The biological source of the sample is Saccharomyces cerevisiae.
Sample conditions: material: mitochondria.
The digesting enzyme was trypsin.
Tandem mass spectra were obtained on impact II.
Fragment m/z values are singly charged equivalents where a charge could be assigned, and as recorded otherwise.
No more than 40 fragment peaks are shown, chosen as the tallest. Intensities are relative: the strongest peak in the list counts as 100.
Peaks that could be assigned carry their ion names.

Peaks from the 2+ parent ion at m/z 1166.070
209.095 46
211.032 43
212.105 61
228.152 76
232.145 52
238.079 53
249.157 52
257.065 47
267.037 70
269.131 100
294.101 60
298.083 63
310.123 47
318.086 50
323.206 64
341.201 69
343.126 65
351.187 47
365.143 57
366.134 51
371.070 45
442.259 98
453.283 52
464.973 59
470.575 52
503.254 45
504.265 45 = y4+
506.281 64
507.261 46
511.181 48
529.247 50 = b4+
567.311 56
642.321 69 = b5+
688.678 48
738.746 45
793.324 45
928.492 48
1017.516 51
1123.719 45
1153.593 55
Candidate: WNLDLGEVLDDSDLELVEEK, probability 60%; alternatively anything else, probability 40%